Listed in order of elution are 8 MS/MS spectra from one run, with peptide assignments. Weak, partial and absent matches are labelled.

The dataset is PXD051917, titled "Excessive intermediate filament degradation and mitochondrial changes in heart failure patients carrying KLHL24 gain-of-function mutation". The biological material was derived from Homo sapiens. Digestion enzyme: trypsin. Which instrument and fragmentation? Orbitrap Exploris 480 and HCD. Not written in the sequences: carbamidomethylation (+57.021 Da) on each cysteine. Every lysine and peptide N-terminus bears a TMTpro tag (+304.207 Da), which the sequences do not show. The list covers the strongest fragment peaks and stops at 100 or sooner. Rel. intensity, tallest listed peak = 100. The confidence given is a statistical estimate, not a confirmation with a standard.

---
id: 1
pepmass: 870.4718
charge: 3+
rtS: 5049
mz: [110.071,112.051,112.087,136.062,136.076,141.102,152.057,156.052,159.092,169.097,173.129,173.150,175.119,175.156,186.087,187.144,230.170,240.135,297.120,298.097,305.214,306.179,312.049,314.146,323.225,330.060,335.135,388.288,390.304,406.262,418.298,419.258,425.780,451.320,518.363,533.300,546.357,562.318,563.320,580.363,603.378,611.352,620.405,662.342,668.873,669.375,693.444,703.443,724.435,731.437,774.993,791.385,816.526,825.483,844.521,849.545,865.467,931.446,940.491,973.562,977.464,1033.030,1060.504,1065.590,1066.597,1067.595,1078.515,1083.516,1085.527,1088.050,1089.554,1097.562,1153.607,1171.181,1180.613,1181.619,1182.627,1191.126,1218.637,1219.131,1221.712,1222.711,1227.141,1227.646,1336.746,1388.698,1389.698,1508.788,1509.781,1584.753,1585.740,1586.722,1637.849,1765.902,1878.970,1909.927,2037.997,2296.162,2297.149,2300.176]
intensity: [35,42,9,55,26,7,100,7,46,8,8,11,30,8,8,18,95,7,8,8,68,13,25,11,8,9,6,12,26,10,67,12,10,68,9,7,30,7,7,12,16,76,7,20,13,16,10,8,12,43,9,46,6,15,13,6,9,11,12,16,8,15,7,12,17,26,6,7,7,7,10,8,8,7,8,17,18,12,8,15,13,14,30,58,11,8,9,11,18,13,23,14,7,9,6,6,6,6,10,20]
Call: LQGQLEQGDDTAAERLEK
Confidence in the match: near certain, 99%
Modifications: only the fixed ones; Elemental formula: C98[13C]14H187N27[15N]4O39; Bonds covered: 13 of 17; Protein match: ATP-binding cassette sub-family F member 1 (ABCF1, Q8NE71); Protein positions: 397-414
Labelled peaks: 112.087 (imm R-NH3), 305.214 (whole tag), 314.146 (int. QGQ), 390.304 (a1), 418.298 (b1), 451.320 (y1), 518.363 (a2), 546.357 (b2), 580.363 (y2), 603.378 (b3), 668.873 (y9^2), 669.375 (y9^2 M+1), 693.444 (y3), 703.443 (a4), 731.437 (b4), 816.526 (a5), 844.521 (b5), 849.545 (y4), 973.562 (b6), 1088.050 (y17-NH3^2), 1221.712 (y8), 1222.711 (y8 M+1), 1336.746 (y9), 1388.698 (b10), 1389.698 (b10 M+1), 1508.788 (y11), 1509.781 (y11 M+1), 1765.902 (y13), 1878.970 (y14)

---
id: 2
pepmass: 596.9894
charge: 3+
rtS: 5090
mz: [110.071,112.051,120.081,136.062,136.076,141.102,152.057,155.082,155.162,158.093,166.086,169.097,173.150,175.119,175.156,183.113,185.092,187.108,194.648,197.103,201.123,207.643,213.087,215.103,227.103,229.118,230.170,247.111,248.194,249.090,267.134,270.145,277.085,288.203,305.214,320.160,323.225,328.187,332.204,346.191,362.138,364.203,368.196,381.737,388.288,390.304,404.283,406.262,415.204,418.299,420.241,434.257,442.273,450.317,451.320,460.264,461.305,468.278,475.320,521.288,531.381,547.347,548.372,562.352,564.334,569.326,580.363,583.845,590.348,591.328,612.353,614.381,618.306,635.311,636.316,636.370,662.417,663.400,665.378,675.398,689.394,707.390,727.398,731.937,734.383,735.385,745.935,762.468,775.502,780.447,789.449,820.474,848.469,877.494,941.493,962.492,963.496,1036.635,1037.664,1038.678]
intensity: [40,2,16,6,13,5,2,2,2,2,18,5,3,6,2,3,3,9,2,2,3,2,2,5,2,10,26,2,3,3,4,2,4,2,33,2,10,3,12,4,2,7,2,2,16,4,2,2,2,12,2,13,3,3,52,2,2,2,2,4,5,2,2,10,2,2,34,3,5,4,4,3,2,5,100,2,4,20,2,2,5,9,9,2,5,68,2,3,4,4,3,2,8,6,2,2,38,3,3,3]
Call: ESDVIDVM[+15.9949]EK
Confidence in the match: near certain, 99%
Modifications: oxidation on M8; Elemental formula: C64[13C]14H131N13[15N]4O27S; Bonds covered: 9 of 9; Protein match: Sorbin and SH3 domain-containing protein 2 (SORBS2, O94875); Protein positions: 1064-1073
Labelled peaks: 187.108 (int. DV-CO), 201.123 (int. ID-CO), 215.103 (int. DV), 229.118 (int. ID), 247.111 (int. VM[+15.9949]), 249.090 (int. M[+15.9949]E-CO), 277.085 (int. M[+15.9949]E), 305.214 (whole tag), 328.187 (int. DVI), 332.204 (y3-CH4SO^2), 362.138 (int. DVM[+15.9949]), 364.203 (y3^2), 406.262 (a1), 434.257 (b1), 451.320 (y1), 521.288 (b2), 562.352 (y2-H2O), 580.363 (y2), 618.306 (b3-H2O), 636.316 (b3), 663.400 (y3-CH4SO), 707.390 (a4), 727.398 (y3), 735.385 (b4), 762.468 (y4-CH4SO), 820.474 (a5), 848.469 (b5), 877.494 (y5-CH4SO), 941.493 (y5), 963.496 (b6)

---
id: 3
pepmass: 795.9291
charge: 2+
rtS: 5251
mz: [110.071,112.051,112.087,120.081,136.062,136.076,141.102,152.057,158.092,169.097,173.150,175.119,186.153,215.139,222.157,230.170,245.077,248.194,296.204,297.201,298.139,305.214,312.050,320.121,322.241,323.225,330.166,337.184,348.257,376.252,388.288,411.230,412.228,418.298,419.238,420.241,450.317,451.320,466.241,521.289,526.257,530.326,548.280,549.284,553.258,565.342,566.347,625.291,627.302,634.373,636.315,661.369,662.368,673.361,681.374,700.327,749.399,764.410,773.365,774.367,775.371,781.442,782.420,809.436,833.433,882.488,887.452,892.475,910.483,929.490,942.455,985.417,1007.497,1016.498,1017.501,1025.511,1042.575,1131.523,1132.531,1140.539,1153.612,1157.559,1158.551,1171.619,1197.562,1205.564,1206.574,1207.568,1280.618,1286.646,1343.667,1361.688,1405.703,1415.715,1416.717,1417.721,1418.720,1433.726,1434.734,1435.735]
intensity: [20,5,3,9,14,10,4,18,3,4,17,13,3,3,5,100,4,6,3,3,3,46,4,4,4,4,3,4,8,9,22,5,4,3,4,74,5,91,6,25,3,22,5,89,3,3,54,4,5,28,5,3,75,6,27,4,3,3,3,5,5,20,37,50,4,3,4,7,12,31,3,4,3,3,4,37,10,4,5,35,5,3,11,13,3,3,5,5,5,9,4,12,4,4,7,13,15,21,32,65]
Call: DELFTDDK
Confidence in the match: near certain, 99%
Modifications: only the fixed ones; Elemental formula: C58[13C]14H113N11[15N]4O24; Bonds covered: 7 of 7; Protein match: Carnitine O-palmitoyltransferase 2, mitochondrial (CPT2, P23786); Protein positions: 232-239
Labelled peaks: 120.081 (imm F), 305.214 (whole tag), 420.241 (b1), 451.320 (y1), 521.289 (a2), 549.284 (b2), 566.347 (y2), 634.373 (a3), 662.368 (b3), 681.374 (y3), 764.410 (y4-H2O), 781.442 (a4), 782.420 (y4), 809.436 (b4), 882.488 (a5), 892.475 (b5-H2O), 910.483 (b5), 929.490 (y5), 1007.497 (b6-H2O), 1025.511 (b6), 1042.575 (y6), 1140.539 (b7), 1153.612 (y7-H2O), 1171.619 (y7)

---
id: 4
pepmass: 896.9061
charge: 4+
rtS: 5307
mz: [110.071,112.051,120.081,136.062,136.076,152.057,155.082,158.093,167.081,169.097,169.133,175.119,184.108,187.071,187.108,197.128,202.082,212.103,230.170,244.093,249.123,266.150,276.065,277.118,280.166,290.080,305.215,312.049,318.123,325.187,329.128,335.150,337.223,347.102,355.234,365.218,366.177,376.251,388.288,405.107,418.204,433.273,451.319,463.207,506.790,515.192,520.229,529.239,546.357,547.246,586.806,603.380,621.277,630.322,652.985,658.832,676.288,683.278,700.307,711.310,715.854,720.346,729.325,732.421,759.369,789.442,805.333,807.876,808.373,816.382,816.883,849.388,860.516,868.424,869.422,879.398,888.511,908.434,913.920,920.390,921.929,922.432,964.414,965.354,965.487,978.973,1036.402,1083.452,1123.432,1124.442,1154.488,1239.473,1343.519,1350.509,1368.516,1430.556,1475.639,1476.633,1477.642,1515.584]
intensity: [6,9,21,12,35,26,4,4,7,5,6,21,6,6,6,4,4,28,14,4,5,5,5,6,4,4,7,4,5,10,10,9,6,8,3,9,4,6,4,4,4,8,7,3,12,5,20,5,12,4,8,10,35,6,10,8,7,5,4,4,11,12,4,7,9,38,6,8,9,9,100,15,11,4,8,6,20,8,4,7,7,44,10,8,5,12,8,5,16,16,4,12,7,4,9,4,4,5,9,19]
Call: KCDCSGNSDPNLIFEDCDEVTGQCR
Confidence in the match: near certain, 99%
Modifications: only the fixed ones; Elemental formula: C132[13C]14H232N38[15N]4O54S4; Bonds covered: 21 of 24; Protein match: Laminin subunit alpha-4 (LAMA4, Q16363); Protein positions: 186-210
Labelled peaks: 120.081 (imm F), 158.093 (y1-NH3), 175.119 (y1), 184.108 (int. PN-CO), 202.082 (int. NS), 212.103 (int. PN), 249.123 (int. FE-CO), 276.065 (int. CD), 277.118 (int. FE), 305.215 (whole tag), 318.123 (y2-NH3), 325.187 (int. PNL), 335.150 (y2), 405.107 (int. EDC), 463.207 (y3), 506.790 (b3^2), 520.229 (y4), 586.806 (b4^2), 621.277 (y5), 630.322 (b5^2), 658.832 (b6^2), 715.854 (b7^2), 720.346 (y6), 759.369 (b8^2), 807.876 (b9-H2O^2), 808.373 (b9-NH3^2), 816.883 (b9^2), 849.388 (y7), 913.920 (b11-NH3^2), 922.432 (b11^2), 964.414 (y8), 978.973 (b12^2), 1124.442 (y9), 1154.488 (y20-H2O^2), 1239.473 (y10), 1350.509 (y11-H2O), 1368.516 (y11), 1515.584 (y12)

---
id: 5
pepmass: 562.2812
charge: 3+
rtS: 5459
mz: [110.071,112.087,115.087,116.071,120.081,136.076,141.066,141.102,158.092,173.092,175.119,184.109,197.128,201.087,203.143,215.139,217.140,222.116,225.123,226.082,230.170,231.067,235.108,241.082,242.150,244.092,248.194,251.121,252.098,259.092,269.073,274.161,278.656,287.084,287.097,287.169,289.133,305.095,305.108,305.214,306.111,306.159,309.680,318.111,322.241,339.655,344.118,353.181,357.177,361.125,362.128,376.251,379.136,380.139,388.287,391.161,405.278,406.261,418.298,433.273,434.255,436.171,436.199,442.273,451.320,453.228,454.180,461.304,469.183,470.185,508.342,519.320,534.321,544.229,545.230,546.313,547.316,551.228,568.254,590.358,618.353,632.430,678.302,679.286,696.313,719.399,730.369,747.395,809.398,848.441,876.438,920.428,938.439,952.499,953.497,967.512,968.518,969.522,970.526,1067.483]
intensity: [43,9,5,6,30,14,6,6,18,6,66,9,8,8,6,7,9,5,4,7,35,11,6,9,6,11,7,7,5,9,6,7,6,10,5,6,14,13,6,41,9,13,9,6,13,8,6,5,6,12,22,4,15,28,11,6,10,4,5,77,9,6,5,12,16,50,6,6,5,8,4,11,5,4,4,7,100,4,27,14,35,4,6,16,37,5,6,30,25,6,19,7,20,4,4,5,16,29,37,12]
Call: QNAEELQDFMR
Confidence in the match: near certain, 99%
Modifications: only the fixed ones; Elemental formula: C65[13C]7H114N18[15N]2O24S; Bonds covered: 10 of 10; Protein match: RNA polymerase II-associated protein 3 (RPAP3, Q9H6T3); Protein positions: 16-26
Labelled peaks: 112.087 (imm R-NH3), 120.081 (imm F), 158.092 (y1-NH3), 173.092 (int. AE-CO), 175.119 (y1), 201.087 (int. AE), 241.082 (int. EE-H2O), 242.150 (int. LQ), 244.092 (int. QD), 259.092 (int. EE), 289.133 (y2-NH3), 305.214 (whole tag), 306.159 (y2), 339.655 (y5-H2O^2), 357.177 (int. LQD), 391.161 (int. QDF), 405.278 (a1), 433.273 (b1), 436.199 (y3-NH3), 453.228 (y3), 519.320 (a2), 547.316 (b2), 551.228 (y4-NH3), 568.254 (y4), 590.358 (a3), 618.353 (b3), 678.302 (y5-H2O), 679.286 (y5-NH3), 696.313 (y5), 719.399 (a4), 730.369 (b4-NH3), 747.395 (b4), 809.398 (y6), 848.441 (a5), 876.438 (b5), 920.428 (y7-H2O), 938.439 (y7), 1067.483 (y8)

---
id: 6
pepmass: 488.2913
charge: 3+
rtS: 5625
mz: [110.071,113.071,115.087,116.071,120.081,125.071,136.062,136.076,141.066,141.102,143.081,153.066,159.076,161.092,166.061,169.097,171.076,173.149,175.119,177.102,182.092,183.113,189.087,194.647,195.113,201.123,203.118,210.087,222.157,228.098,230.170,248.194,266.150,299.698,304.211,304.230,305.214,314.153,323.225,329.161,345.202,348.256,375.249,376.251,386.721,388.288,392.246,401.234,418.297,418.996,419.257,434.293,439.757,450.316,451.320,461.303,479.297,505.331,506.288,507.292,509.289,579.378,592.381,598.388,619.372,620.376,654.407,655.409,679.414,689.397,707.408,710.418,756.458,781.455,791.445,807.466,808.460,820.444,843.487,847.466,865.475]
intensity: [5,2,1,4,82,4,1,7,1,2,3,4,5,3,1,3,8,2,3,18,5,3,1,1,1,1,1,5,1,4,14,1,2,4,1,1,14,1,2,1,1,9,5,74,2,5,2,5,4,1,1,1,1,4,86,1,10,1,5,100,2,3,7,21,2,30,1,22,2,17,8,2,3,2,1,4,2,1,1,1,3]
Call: AMLSTGFK
Confidence in the match: near certain, 99%
Modifications: only the fixed ones; Elemental formula: C54[13C]14H113N11[15N]4O17S; Bonds covered: 7 of 7
Labelled peaks: 120.081 (imm F), 141.066 (int. TG-H2O), 159.076 (int. TG), 161.092 (int. ST-CO), 171.076 (int. ST-H2O), 183.113 (int. LS-H2O), 189.087 (int. ST), 201.123 (int. LS), 299.698 (y2^2), 305.214 (whole tag), 348.256 (a1), 376.251 (b1), 434.293 (y1-NH3), 451.320 (y1), 479.297 (a2), 507.292 (b2), 592.381 (a3), 598.388 (y2), 620.376 (b3), 655.409 (y3), 679.414 (a4), 689.397 (b4-H2O), 707.408 (b4), 756.458 (y4), 808.460 (b5), 843.487 (y5), 847.466 (b6-H2O), 865.475 (b6)

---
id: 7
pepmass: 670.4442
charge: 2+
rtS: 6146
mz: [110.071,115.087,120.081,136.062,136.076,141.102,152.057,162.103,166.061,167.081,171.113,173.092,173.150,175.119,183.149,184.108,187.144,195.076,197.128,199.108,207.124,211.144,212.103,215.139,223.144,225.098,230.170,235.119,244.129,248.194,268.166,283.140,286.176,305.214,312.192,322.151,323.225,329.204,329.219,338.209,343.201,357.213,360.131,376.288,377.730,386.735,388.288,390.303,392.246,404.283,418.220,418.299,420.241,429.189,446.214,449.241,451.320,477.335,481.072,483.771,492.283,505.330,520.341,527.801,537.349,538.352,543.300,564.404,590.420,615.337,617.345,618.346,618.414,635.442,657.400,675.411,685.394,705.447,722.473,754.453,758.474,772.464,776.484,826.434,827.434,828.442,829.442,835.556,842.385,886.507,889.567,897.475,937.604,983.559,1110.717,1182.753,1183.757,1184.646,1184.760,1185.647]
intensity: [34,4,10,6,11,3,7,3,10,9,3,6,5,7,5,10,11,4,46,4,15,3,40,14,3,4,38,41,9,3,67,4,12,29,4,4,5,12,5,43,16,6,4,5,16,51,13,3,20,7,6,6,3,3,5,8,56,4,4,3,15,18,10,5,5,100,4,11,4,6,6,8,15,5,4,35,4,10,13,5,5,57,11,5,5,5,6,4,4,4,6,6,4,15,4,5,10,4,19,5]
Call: SLISALK
Confidence in the match: likely, 80%
Could also be: SLISAIK (long shot, 10%)
Leucine and isoleucine cannot be told apart here.
Labelled peaks for the leading candidate: 305.214 (whole tag), 392.246 (b1), 451.320 (y1), 477.335 (a2), 505.330 (b2), 564.404 (y2), 590.420 (a3), 618.414 (b3), 635.442 (y3), 705.447 (b4), 722.473 (y4), 758.474 (b5-H2O), 776.484 (b5), 835.556 (y5), 889.567 (b6)

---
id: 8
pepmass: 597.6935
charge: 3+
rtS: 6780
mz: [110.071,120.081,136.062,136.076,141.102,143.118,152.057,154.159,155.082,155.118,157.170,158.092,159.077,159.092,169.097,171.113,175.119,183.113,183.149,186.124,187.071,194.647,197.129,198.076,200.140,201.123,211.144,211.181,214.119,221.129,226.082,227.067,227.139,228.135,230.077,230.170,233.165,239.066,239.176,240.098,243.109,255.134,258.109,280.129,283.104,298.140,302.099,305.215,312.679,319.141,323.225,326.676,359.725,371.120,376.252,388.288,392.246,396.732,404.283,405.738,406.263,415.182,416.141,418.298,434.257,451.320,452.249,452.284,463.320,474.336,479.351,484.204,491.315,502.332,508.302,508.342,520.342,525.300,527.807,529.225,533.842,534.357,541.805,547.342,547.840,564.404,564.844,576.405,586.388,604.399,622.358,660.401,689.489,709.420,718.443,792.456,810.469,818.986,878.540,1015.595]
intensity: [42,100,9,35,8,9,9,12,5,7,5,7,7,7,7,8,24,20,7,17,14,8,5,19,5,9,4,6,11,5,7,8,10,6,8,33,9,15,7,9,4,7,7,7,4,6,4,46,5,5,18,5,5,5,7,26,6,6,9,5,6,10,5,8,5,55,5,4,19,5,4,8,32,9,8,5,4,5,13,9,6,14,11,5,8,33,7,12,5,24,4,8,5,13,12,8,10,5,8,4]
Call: YGAITFGNVLK
Confidence in the match: near certain, 98%
Modifications: only the fixed ones; Elemental formula: C72[13C]14H137N15[15N]4O21; Bonds covered: 5 of 10; Protein match: ATP-binding cassette sub-family A member 2 (ABCA2, Q9BZC7); Protein positions: 1694-1704
Labelled peaks: 120.081 (imm F), 136.076 (imm Y), 305.215 (whole tag), 319.141 (int. FGN), 451.320 (y1), 525.300 (b2), 564.404 (y2), 709.420 (b4), 792.456 (b5-H2O), 810.469 (b5)